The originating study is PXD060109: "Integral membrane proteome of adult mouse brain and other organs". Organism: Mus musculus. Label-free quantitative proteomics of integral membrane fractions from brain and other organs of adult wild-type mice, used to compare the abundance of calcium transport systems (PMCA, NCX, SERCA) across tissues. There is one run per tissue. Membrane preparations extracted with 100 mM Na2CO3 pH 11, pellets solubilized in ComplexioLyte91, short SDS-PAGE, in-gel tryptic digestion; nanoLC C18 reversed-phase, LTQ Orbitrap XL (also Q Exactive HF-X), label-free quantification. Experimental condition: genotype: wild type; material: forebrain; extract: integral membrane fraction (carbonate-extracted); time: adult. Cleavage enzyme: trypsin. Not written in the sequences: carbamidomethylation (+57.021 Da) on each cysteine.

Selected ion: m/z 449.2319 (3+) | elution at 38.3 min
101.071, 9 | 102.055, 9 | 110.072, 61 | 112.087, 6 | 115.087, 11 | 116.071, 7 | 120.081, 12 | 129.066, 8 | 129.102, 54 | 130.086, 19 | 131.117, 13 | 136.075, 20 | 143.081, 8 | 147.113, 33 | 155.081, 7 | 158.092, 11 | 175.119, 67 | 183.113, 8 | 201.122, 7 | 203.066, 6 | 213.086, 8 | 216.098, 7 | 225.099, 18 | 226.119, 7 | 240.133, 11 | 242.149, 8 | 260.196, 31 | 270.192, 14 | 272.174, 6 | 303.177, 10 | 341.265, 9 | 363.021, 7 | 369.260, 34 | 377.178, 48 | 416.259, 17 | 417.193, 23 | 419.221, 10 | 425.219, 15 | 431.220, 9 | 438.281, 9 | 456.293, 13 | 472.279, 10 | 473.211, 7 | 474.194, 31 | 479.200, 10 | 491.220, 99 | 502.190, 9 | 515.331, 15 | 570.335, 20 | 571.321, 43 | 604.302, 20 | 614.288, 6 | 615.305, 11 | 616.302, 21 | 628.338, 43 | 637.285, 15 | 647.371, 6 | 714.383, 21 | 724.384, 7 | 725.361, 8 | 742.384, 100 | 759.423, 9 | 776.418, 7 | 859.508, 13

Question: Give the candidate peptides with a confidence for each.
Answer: {"RLVSDGNINSDR": 0.99}

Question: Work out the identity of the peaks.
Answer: b7 = 742.384 | y4 = 491.220 | y1 = 175.119 | y3 = 377.178 | b5 = 571.321 | b6 = 628.338 | b3 = 369.260 | y4-NH3 = 474.194 | a7 = 714.383 | y5 = 604.302 | b2 = 270.192 | b4 = 456.293 | y1-NH3 = 158.092 | a3 = 341.265 | b4-H2O = 438.281 | b7-NH3 = 725.361 | y4-H2O = 473.211 | int(SD) = 203.066 | immonium R-NH3 = 112.087

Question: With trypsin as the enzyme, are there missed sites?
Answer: Yes: after R1 (1 in all).

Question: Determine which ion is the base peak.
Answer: That peak, m/z 742.384, is b7: the first 7 residues (RLVSDGN), charge 1+.

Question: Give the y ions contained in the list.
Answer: y1, y3, y4 and y5.